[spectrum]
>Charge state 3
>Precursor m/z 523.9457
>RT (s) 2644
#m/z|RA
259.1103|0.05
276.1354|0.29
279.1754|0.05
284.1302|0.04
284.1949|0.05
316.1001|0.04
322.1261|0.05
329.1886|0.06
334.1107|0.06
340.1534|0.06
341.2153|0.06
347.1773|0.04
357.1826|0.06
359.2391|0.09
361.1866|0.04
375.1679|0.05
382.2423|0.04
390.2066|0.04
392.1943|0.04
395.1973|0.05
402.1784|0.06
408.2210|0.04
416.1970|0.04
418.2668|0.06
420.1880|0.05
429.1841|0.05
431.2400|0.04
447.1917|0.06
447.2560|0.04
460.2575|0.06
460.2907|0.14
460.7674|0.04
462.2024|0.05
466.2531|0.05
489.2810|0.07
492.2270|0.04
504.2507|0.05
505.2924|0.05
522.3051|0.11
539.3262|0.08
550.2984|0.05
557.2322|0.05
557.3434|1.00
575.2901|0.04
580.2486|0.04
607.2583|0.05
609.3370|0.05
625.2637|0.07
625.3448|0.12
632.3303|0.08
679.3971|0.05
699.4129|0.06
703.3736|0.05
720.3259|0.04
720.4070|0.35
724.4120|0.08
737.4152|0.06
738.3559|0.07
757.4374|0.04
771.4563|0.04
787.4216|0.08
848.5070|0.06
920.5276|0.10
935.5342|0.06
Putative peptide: FQIDMSKYPTLAR [secure]
Error: +8.4 ppm
Bonds covered: 8 of 12
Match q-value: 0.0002
From protein: glutathione transferase (LOC123396507, A0A8I6XNK1)
Position in protein: 184-196
Annotation: y3 359.2391, y4 460.2907, y5 557.3434, y5++ 279.1754, y6 720.4070, y7 848.5070, y8 935.5342, b2 276.1354, b4 504.2507, b2-NH3 259.1103, internal-DMS-H2O 316.1001, internal-DMS 334.1107, internal-MSK 347.1773, internal-IDMS 447.1917, internal-DMSK 462.2024

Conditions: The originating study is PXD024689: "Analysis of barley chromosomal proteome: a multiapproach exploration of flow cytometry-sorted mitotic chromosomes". Taxon: Hordeum vulgare. Recorded for this sample: strain: Morex. The protease here was trypsin. Spectra from maXis.